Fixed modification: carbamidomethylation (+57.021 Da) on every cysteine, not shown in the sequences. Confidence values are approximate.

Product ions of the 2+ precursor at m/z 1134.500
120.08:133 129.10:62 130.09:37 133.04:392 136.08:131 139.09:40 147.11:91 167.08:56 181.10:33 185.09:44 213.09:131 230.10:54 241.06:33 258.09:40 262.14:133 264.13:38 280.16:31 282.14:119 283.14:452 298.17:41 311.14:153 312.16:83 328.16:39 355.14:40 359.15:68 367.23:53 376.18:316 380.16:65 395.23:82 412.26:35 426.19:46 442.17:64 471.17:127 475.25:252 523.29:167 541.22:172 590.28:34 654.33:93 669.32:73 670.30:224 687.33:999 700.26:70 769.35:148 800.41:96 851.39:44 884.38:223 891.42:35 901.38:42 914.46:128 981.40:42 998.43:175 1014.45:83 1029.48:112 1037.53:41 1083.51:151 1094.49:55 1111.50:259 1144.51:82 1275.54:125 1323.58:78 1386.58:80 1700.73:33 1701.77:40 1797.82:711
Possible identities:
* FYCPPSLQMDDNLPDVNDK, probability 0.99
Modified residues: only the fixed ones
Formula: C98H146N24O34S2
Cleavages seen: 13 of 18
Precursor neutral mass: 2266.985 Da
Order not fixed by the main ion series: F1-Y2, P4-Q8
Peaks accounted for:
mz,ion
120.08,Imm-F
129.10,y1-H2O
130.09,y1-NH3
133.04,Imm-C(cam)
136.08,Imm-Y
147.11,y1
167.08,internal-PS-H2O
185.09,internal-PS
213.09,internal-PD
230.10,internal-CP-CO
258.09,internal-CP
262.14,y2
264.13,internal-PPS-H2O
282.14,internal-PPS
283.14,a2
311.14,b2
312.16,internal-PDV
355.14,internal-CPP
359.15,y3-NH3
376.18,y3
395.23,internal-PPSL
442.17,internal-CPPS
471.17,b3
475.25,y4
523.29,internal-PPSLQ
541.22,internal-PDVND
590.28,y5
654.33,internal-PPSLQM
669.32,y6-H2O
670.30,y6-NH3
687.33,y6
800.41,y7
914.46,y8
1029.48,y9
1144.51,y10
1275.54,y11
1386.58,y12-NH3
1797.82,y16

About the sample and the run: The proteins had been digested by trypsin. Tandem mass spectra were obtained on Orbitrap Fusion Lumos.